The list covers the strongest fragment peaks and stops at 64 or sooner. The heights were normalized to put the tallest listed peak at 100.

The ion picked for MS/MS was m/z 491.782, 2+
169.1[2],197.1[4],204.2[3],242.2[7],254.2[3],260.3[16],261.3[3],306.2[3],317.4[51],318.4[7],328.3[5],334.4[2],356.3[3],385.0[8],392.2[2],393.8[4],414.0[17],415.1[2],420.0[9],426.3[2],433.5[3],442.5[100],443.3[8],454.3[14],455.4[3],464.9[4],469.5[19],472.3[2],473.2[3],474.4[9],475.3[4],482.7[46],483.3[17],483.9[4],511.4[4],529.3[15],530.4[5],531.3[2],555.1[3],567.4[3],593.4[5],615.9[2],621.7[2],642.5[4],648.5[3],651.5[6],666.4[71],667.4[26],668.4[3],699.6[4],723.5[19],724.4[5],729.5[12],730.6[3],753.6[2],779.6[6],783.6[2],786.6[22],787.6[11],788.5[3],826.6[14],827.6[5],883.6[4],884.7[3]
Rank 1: none found
Observed mass: 981.549 Da

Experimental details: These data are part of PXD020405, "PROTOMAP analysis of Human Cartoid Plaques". Species sampled: Homo sapiens. Experimental condition: material: carotid atherosclerotic plaque tissue; clinical group: carotid atherosclerosis; method: SDS-PAGE in-gel tryptic digest, label-free LC-MS/MS; fraction: gel band 1. The proteins were cleaved with trypsin. Tandem mass spectra were obtained by CID. Low-resolution MS/MS; allow 0.5 m/z on fragment masses.